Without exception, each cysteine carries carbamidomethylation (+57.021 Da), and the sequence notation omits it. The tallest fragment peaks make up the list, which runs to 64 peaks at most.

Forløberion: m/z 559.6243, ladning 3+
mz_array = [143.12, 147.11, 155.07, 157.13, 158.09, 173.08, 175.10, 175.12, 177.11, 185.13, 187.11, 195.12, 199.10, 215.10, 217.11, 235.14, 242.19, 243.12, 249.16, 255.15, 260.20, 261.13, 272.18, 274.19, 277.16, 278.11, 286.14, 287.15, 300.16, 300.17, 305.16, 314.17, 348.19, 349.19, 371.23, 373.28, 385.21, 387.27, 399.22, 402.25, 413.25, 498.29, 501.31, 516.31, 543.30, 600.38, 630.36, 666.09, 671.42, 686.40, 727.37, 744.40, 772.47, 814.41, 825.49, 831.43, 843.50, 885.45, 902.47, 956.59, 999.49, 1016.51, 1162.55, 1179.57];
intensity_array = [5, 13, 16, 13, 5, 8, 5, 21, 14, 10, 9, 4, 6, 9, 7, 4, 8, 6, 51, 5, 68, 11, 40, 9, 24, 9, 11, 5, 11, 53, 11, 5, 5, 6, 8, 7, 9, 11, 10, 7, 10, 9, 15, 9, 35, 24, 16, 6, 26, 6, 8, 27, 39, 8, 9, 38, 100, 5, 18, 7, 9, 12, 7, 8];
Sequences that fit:
- IADVVYNASNNELVR, firm, 99%
PTMs: none; Share of listed intensity explained: 30%; Bond coverage: 13 of 14; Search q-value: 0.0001; Protein match: Small ribosomal subunit protein eS8 (RpS8, Q8MLY8); Organism: Drosophila melanogaster; Neutral mass: 1675.851 Da; Order not fixed by the main ion series: I1-A2
Annotation: 831.43 -> y7, 744.40 -> y6, 175.12 -> y1, 902.47 -> y8, 630.36 -> y5, 157.13 -> a2, 1016.51 -> y9, 387.27 -> y3, 286.14 -> int(ADV), 300.16 -> b3, 399.22 -> b4, 185.13 -> b2, 385.21 -> int(ADVV), 274.19 -> y2, 999.49 -> y9-NH3, 498.29 -> b5, 516.31 -> y4, 371.23 -> a4, 727.37 -> y6-NH3, 814.41 -> y7-NH3, 1179.57 -> y10, 1162.55 -> y10-NH3, 314.17 -> int(DVV), 158.09 -> y1-NH3, 885.45 -> y8-NH3
Probable second peptide in the scan: YLATAVVINR [z=2] - 277.16 -> b2, 348.19 -> b3, 402.25 -> y3, 501.31 -> y4, 600.38 -> y5, 671.42 -> y6, 772.47 -> y7, 843.50 -> y8, 956.59 -> y9

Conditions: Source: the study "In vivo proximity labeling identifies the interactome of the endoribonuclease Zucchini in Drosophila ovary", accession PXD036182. The specimen is from Drosophila melanogaster. Sample details: material: ovary; genotype: transgenic Zucchini-TurboID; treatment: bait: Zucchini-TurboID; extract: streptavidin-enriched biotinylated peptides. Proteins were subjected to digestion with trypsin. Spectra were acquired by HCD fragmentation; the instrument was Orbitrap Eclipse.